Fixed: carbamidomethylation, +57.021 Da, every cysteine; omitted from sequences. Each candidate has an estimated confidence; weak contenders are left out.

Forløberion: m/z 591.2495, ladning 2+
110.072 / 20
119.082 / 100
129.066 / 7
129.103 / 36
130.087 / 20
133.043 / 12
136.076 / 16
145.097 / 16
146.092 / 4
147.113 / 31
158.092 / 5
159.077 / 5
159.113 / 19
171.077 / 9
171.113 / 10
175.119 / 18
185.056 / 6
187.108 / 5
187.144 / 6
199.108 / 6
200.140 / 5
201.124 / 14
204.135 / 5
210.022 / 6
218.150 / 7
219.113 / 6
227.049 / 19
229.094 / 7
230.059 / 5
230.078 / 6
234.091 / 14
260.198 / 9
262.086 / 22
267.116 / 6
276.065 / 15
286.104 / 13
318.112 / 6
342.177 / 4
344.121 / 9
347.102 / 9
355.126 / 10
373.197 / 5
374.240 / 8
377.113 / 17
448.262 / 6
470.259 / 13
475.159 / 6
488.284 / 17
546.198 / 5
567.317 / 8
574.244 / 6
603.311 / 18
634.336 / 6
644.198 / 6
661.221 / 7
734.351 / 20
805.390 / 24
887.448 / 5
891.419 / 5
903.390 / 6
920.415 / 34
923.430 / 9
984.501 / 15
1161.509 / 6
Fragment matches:
ion	m/z
y1 +K	147.113
y2 +I	260.198
y3 +N	374.240
y4 +N	488.284
y5 +D	603.311
y6 +M	734.351
y7 +A	805.390
y8 +D	920.415
b2 +TC	262.086
b3 +D	377.113
y1-18	129.103
y1-17	130.087
y8-17	903.390
a2	234.091
internal-DAM	318.112
internal-NNI	342.177
internal-DNN	344.121
internal-CDA	347.102
internal-MDNN	475.159
C(cam) immonium	133.043
Match: TCDAMDNNIK [99%]
Modifications: only the fixed ones
Molecular formula: C45H76N14O19S2
Mass error: -0.7 ppm
Intensity explained: 40%
Backbone bonds with an ion: 8 of 9
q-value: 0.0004
Residues whose order the peaks leave open: T1-C2

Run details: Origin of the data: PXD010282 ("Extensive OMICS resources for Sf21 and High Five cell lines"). The study's record names Spodoptera frugiperda and Trichoplusia ni. Proteins were subjected to digestion with trypsin. The software merged each recognised isotope cluster into one peak at charge 1.